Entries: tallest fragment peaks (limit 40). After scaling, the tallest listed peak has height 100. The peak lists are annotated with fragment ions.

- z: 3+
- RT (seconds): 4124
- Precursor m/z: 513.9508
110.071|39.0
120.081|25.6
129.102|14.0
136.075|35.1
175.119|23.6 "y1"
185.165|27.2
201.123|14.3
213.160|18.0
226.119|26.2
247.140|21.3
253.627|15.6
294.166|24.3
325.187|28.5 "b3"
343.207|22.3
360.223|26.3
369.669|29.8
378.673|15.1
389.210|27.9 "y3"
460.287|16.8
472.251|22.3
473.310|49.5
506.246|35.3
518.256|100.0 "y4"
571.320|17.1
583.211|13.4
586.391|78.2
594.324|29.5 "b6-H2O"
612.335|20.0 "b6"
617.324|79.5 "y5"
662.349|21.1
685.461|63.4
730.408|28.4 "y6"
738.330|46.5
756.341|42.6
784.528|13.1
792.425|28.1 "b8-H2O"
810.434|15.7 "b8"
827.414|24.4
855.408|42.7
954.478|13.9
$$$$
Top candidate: VPQVSTPTLVEVS(+27.99)R (0.85)
Modifications: formylation on S13 | Molecular formula: C67H114N18O23 | Calculated mass: 1538.8304 Da | Precursor error: +0.1 ppm | Explained intensity: 31% | Backbone bonds with an ion: 7 of 13

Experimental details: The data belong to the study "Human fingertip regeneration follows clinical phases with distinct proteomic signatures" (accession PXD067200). The sample derives from Homo sapiens. Sample conditions: material: wound fluid; clinical group: fingertip amputation wound; treatment: silicone finger cap. Digestion enzyme: trypsin. These spectra were measured on Q Exactive HF.